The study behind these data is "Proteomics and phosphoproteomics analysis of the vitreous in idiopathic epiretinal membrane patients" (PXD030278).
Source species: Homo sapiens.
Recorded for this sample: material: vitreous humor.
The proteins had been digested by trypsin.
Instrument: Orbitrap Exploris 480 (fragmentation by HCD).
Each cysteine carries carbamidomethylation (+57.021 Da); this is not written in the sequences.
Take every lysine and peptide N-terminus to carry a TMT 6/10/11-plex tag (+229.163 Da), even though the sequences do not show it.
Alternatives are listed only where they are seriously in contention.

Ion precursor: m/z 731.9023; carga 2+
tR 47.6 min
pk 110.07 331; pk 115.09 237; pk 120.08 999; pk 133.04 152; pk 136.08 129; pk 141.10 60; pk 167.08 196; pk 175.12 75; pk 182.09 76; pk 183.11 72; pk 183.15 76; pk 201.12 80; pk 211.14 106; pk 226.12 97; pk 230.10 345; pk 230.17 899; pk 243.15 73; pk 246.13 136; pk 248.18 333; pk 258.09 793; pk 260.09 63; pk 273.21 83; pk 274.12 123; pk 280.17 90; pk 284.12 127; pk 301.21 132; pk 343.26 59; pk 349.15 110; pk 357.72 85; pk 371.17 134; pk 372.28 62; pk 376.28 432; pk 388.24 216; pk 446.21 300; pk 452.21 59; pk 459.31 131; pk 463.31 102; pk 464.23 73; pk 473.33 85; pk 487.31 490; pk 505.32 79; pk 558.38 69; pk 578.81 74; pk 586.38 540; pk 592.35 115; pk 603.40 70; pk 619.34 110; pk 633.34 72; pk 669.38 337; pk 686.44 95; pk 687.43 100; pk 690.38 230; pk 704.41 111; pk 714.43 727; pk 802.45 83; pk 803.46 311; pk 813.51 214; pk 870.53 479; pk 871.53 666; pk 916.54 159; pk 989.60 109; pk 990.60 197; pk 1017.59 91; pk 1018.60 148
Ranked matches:
  ASVVQVGFPCLG (0.99)
Formula: C63[13C]4H108N15[15N]O18S
Monoisotopic mass: 1461.7853 Da
Matched intensity: 45%
Bond coverage: 9 of 11
From protein: Wnt inhibitory factor 1 (WIF1, Q9Y5W5)
Labelled peaks: F immonium at 120.08; C(cam) immonium at 133.04; cleaved tag at 230.17; a1 at 273.21; b1 at 301.21; y3 at 349.15; int PCL at 371.17; b2 at 388.24; y4 at 446.21; a3 at 459.31; b3 at 487.31; a4 at 558.38; b4 at 586.38; a5 at 686.44; b5 at 714.43; b6 at 813.51; b7 at 870.53; a8 at 989.60; b8 at 1017.59